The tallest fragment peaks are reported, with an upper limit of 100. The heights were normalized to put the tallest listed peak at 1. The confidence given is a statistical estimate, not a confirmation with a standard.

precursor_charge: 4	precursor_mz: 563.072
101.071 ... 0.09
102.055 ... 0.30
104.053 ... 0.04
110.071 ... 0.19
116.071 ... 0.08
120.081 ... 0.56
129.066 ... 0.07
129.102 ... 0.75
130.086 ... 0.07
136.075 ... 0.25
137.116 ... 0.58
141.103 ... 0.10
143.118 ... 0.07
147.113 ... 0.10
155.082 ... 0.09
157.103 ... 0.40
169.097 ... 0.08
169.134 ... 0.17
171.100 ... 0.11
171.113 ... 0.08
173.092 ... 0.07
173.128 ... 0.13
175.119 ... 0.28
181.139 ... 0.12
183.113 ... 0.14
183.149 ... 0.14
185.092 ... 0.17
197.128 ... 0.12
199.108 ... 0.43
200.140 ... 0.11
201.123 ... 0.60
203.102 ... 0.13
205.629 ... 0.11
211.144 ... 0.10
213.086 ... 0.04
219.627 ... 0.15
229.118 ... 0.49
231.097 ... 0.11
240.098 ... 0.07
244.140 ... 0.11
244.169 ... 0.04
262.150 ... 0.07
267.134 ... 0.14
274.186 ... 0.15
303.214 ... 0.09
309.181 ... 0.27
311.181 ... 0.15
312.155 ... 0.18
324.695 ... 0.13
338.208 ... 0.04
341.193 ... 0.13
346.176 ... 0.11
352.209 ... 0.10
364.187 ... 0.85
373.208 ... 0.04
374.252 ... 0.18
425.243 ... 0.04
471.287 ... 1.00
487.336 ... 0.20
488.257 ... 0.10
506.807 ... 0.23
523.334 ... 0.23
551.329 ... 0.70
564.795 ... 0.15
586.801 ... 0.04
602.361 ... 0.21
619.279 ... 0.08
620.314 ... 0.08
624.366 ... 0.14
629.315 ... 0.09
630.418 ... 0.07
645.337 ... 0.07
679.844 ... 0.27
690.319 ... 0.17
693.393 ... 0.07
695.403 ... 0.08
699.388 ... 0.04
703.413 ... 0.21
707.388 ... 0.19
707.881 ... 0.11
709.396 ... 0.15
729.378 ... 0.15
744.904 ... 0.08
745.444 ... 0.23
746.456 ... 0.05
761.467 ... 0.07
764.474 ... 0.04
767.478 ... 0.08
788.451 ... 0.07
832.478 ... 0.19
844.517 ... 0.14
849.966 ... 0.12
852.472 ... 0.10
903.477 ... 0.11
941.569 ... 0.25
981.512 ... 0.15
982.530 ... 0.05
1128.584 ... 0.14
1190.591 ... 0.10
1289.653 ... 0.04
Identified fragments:
* 175.119 = y(1)
* 303.214 = y(2)
* 374.252 = y(3)
* 487.336 = y(4)
* 244.169 = y(4)^2
* 602.361 = y(5)
* 703.413 = y(6)
* 352.209 = y(6)^2
* 903.477 = y(8)
* 1190.591 = y(11)
* 1289.653 = y(12)
* 645.337 = y(12)^2
* 709.396 = y(13)^2
* 744.904 = y(14)^2
* 849.966 = y(16)^2
* 244.140 = b(2)
* 341.193 = b(3)
* 171.100 = b(3)^2
* 219.627 = b(4)^2
* 551.329 = b(5)
* 324.695 = b(6)^2
* 761.467 = b(7)
* 586.801 = y(11)-18^2
* 523.334 = a(5)
* 102.055 = imm. E
Interpretation: RSPPIPLAKVDATAETDLAKR (very high, 99%)
Modifications: none | Formula: C98H169N29O31 | Bond coverage: 16 of 20 | From protein: Protein disulfide-isomerase A4 (PDIA4, P13667) | Protein positions: 226-246 | Precursor neutral mass: 2248.259 Da | Order not fixed by the main ion series: R1-S2, D11-T13, A14-E15

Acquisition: The sample derives from Homo sapiens. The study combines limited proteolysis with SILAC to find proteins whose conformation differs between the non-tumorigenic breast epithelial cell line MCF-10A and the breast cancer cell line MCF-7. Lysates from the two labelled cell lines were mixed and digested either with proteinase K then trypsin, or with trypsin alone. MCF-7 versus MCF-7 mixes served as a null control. Sample conditions: strain: MCF-7; material: cell lysate; method: SILAC, Q Exactive; silac pair: MCF-7 vs MCF-7 control. The protease used was trypsin. MS2 fragmentation method: HCD.